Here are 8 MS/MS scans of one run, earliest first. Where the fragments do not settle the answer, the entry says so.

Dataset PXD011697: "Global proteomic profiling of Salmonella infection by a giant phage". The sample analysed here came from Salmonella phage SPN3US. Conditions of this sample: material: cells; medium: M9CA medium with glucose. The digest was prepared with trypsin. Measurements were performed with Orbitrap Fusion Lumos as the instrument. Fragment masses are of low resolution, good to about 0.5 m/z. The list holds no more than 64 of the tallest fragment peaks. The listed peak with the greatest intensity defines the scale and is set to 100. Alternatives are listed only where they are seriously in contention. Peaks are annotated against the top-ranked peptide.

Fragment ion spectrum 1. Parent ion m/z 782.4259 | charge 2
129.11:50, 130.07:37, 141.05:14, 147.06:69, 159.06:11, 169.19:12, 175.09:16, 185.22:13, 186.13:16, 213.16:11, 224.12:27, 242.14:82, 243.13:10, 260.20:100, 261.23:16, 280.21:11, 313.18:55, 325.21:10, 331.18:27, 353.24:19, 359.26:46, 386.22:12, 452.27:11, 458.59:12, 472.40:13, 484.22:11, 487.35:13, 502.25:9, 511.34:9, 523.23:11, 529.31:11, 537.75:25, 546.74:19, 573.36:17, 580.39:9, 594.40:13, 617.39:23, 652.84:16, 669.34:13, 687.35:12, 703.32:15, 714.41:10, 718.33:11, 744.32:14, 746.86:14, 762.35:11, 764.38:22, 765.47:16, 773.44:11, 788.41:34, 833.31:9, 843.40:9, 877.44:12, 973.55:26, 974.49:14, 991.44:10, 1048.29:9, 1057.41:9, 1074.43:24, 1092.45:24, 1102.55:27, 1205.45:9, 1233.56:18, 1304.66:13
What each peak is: 147.06 -> y1 +K; 260.20 -> y2 +L; 359.26 -> y3 +V; 472.40 -> y4 +I; 573.36 -> y5 +T; 687.35 -> y6 +N; 788.41 -> y7 +T; 973.55 -> y8 +K[Carbamidomethyl]; 1102.55 -> y9 +E; 1233.56 -> y10 +M; 617.39 -> y10^2+; 703.32 -> y12^2+ +TA; 746.86 -> y13^2+ +S; 159.06 -> b2 +AS; 331.18 -> b4 +TA; 877.44 -> b8; 991.44 -> b9 +N; 1092.45 -> b10 +T; 546.74 -> b10^2+; 1205.45 -> b11 +I; 129.11 -> y1-H2O; 669.34 -> y6-H2O; 141.05 -> b2-H2O; 313.18 -> b4-H2O; 1074.43 -> b10-H2O; 242.14 -> y2-H2O or b3-H2O; 487.35 -> y8^2+ or b9-H2O^2+; 652.84 -> y11^2+ or b12^2+; 1304.66 -> y11 or b12; 773.44 -> parent-H2O^2+; 974.49 -> y8 isotope
Peptide: ASTAMEK[Carbamidomethyl]TNTIVLK 0.75 or other 0.25
Observed mass: 1562.837 Da

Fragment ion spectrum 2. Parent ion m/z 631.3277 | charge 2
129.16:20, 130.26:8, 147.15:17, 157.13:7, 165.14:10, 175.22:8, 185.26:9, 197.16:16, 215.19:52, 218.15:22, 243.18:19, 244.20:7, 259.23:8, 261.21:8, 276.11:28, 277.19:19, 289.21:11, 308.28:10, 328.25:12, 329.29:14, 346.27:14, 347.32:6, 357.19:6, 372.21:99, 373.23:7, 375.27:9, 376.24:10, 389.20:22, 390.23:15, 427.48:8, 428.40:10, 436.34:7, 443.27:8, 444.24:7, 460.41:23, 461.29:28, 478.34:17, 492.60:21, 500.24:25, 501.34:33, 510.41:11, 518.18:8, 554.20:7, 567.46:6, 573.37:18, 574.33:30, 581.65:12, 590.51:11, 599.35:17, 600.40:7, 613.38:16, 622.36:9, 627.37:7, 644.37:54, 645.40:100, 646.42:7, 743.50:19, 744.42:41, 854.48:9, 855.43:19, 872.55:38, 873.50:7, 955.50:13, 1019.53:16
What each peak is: 147.15 -> y1 +K; 218.15 -> y2 +A; 346.27 -> y3 +Q; 461.29 -> y4 +N[Deamidated]; 574.33 -> y5 +L; 645.40 -> y6 +A; 744.42 -> y7 +V; 872.55 -> y8 +Q; 1019.53 -> y9 +M[Oxidation]; 510.41 -> y9^2+; 243.18 -> b2 +EI; 390.23 -> b3 +M[Oxidation]; 518.18 -> b4 +Q; 129.16 -> y1-H2O; 328.25 -> y3-H2O; 443.27 -> y4-H2O; 627.37 -> y6-H2O; 372.21 -> b3-H2O; 500.24 -> b4-H2O; 599.35 -> b5-H2O; 215.19 -> a2; 622.36 -> parent-H2O^2+; 373.23 -> b3-H2O isotope; 646.42 -> y6 isotope; 873.50 -> y8 isotope
Peptide: EIM[Oxidation]QVALN[Deamidated]QAK 0.95
Formula: C53H92N14O19S | Share of listed intensity explained: 54% | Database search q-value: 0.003 | Observed mass: 1260.641 Da

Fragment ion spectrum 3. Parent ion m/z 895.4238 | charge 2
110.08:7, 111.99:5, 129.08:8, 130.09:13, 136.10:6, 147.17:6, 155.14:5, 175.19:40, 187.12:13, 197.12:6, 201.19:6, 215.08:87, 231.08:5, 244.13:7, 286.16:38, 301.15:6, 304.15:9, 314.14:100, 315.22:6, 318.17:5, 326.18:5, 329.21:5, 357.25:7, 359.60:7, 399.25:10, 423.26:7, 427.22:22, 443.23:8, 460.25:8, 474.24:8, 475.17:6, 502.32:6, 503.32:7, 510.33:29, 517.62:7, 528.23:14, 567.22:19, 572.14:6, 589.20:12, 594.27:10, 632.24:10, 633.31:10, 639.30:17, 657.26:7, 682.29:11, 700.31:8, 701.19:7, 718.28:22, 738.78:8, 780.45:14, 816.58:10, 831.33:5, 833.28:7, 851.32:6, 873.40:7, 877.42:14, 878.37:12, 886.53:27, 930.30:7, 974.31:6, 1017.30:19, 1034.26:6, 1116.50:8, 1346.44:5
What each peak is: 175.19 -> y1 +R; 304.15 -> y2 +E; 460.25 -> y3 +R; 589.20 -> y4 +E; 718.28 -> y5 +E; 833.28 -> y6 +D; 474.24 -> y7^2+ +N; 517.62 -> y8^2+ +S; 567.22 -> y9^2+ +V; 632.24 -> y10^2+ +E; 682.29 -> y11^2+ +T; 738.78 -> y12^2+ +L; 215.08 -> b2 +[Delta:H(2)C(2)]-MG; 314.14 -> b3 +V; 427.22 -> b4 +L; 528.23 -> b5 +T; 657.26 -> b6 +E; 443.23 -> y3-NH3; 700.31 -> y5-H2O; 930.30 -> y7-NH3; 1116.50 -> y9-NH3; 197.12 -> b2-H2O; 510.33 -> b5-H2O; 639.30 -> b6-H2O; 130.09 -> a1; 187.12 -> a2; 286.16 -> a3; 399.25 -> a4; 886.53 -> parent-H2O^2+
Peptide: [Delta:H(2)C(2)]-MGVLTEVSNDEERER 0.90
Share of listed intensity explained: 69% | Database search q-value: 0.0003 | Observed mass: 1788.833 Da

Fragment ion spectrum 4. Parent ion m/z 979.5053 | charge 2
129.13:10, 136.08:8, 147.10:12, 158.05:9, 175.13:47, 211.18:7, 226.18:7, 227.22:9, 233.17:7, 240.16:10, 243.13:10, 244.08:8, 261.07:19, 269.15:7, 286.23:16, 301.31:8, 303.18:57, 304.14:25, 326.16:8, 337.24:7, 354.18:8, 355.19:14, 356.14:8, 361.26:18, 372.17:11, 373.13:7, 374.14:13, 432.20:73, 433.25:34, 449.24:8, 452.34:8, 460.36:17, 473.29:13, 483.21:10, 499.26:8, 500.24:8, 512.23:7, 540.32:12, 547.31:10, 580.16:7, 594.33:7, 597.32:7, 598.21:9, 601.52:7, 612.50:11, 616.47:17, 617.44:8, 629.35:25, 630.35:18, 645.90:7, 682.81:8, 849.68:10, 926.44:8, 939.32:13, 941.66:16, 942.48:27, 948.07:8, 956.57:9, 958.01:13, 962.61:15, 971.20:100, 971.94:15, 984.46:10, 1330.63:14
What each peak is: 175.13 -> y1 +R; 303.18 -> y2 +Q; 432.20 -> y3 +E; 547.31 -> y4 +D; 849.68 -> y14^2+; 261.07 -> b2 +YP; 374.14 -> b3 +I; 473.29 -> b4 +V; 629.35 -> b5 +R; 984.46 -> b8 +PQ[Deamidated]E; 158.05 -> y1-NH3; 286.23 -> y2-NH3; 243.13 -> b2-H2O; 233.17 -> a2
Peptide: YPIVRPQ[Deamidated]ETQVVDEQR 0.70 or YPIVR[Deamidated]PQETQVVDEQR 0.15 or YPIVRPQETQ[Deamidated]VVDEQR 0.10
The site of the modification is ambiguous.
Observed mass: 1956.996 Da

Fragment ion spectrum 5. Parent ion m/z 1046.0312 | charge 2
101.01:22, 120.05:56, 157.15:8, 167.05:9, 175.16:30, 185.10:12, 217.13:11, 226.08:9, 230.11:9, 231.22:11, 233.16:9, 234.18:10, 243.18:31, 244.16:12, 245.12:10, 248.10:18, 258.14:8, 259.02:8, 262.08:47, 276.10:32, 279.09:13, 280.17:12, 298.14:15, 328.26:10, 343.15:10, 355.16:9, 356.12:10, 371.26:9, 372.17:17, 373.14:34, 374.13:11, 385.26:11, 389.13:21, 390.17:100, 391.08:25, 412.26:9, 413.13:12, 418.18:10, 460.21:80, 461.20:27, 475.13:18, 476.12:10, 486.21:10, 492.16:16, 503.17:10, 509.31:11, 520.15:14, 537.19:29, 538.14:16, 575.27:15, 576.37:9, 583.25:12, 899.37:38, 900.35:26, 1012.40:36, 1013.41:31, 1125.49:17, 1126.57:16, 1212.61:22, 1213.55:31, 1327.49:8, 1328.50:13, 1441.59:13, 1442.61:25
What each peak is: 175.16 -> y1 +R; 276.10 -> y2 +T; 389.13 -> y3 +L; 460.21 -> y4 +A; 575.27 -> y5 +D; 899.37 -> y9; 1012.40 -> y10 +L; 1125.49 -> y11 +L; 1212.61 -> y12 +S; 1327.49 -> y13 +D; 1441.59 -> y14 +N; 262.08 -> b2 +FN; 390.17 -> b3 +Q; 537.19 -> b4 +F; 258.14 -> y2-H2O; 371.26 -> y3-H2O; 373.14 -> b3-NH3; 520.15 -> b4-NH3; 1328.50 -> b12-H2O; 234.18 -> a2; 372.17 -> y3-NH3 or b3-H2O; 374.13 -> b3-NH3 isotope; 391.08 -> b3 isotope; 461.20 -> y4 isotope; 900.35 -> y9 isotope
Peptide: FNQFINDSLLD[Dehydrated]GAVDALTR 0.55 or FNQFINDSLLDGAVD[Dehydrated]ALTR 0.20 or other 0.25
The site of the modification is ambiguous.
Observed mass: 2090.048 Da

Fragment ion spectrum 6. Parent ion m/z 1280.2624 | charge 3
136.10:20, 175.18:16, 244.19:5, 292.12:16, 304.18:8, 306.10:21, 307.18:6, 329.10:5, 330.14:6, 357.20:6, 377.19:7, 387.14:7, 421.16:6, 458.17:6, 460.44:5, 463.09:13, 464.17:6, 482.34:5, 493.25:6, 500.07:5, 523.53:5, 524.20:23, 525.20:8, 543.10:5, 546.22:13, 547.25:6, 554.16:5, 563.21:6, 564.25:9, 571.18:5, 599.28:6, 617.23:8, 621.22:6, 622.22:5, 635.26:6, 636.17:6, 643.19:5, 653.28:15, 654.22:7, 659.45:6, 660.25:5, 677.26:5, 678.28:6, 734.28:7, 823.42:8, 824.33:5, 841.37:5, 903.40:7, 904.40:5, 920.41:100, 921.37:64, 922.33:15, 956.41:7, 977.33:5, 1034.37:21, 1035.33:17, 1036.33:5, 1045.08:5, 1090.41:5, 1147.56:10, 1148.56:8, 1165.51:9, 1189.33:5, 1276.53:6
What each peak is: 175.18 -> y1 +R; 304.18 -> y2 +E; 524.20 -> y4 +GY; 653.28 -> y5 +E; 823.42 -> y7 +GL; 920.41 -> y8 +P; 1034.37 -> y9 +N; 1147.56 -> y10 +L; 1276.53 -> y11 +E; 292.12 -> b3 +AYG; 734.28 -> b7; 977.33 -> b9 +QD; 1090.41 -> b10 +I; 546.22 -> b10^2+; 903.40 -> y8-NH3; 387.14 -> b4-H2O; 617.23 -> b6-H2O; 377.19 -> a4; 136.10 -> immonium Y; 525.20 -> y4 isotope; 654.22 -> y5 isotope; 824.33 -> y7 isotope; 921.37 -> y8 isotope; 1035.33 -> y9 isotope; 1148.56 -> y10 isotope
Peptide: AYGIN[Deamidated]DVQDIVYNPSYDTLYQEELNPGLEGYER 0.95
Formula: C171H248N40O61 | Share of listed intensity explained: 62% | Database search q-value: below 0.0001 | Observed mass: 3837.765 Da

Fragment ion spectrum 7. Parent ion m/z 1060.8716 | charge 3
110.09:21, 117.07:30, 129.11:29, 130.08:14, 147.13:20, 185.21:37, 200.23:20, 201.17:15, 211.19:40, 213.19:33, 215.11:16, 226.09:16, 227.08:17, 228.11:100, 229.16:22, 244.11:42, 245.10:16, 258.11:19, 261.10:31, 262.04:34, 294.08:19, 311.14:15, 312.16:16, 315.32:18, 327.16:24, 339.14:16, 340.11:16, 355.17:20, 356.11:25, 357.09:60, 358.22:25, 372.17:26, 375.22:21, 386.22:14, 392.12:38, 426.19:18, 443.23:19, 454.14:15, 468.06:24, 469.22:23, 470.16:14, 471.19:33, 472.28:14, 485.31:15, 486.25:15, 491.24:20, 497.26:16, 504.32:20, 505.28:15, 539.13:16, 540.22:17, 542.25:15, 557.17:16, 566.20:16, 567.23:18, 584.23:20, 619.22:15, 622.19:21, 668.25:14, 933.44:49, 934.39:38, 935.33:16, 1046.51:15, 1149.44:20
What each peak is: 147.13 -> y1 +K; 261.10 -> y2 +N; 392.12 -> y3 +M; 491.24 -> y4 +V; 622.19 -> y5 +M; 933.44 -> y8 +PTL; 1046.51 -> y9 +I; 228.11 -> b2 +VQ; 357.09 -> b3 +E; 471.19 -> b4 +N; 584.23 -> b5 +I; 244.11 -> y2-NH3; 339.14 -> b3-H2O; 340.11 -> b3-NH3; 454.14 -> b4-NH3; 566.20 -> b5-H2O; 567.23 -> b5-NH3; 110.09 -> immonium H; 472.28 -> b4 isotope
Peptide: VQENIEAVNTVLEEIDAHEIPTLMVMNK picked at isotope +1 0.80 or VQENIEAVN[Deamidated]TVLEEIDAHEIPTLMVMNK 0.05
A deamidated peptide is hard to tell from a heavier isotope of the unmodified one.
Observed mass: 3179.593 Da (M+1 peak)

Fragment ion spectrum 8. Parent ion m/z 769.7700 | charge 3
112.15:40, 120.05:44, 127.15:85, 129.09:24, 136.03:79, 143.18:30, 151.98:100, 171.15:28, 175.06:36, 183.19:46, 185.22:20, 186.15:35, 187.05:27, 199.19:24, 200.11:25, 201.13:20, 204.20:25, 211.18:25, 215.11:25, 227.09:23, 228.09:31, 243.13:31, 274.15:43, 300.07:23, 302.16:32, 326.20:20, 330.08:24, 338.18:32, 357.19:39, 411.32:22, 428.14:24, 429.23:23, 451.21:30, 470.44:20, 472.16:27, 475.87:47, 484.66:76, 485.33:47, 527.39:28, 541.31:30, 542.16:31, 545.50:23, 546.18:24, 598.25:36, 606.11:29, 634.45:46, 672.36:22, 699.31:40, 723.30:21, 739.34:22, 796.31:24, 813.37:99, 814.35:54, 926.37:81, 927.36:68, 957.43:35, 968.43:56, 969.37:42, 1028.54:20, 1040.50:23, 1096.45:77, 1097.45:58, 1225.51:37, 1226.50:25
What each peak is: 204.20 -> y2 +GK; 1040.50 -> y20^2+; 228.09 -> b2 +LN; 129.09 -> y1-H2O; 186.15 -> y2-H2O; 211.18 -> b2-NH3; 338.18 -> b3-H2O; 200.11 -> a2; 136.03 -> immonium Y
Peptide: LNKAGYEAYLVGGGVRDLLLGK picked at isotope +1 0.50 or other 0.50
Observed mass: 2306.288 Da (M+1 peak)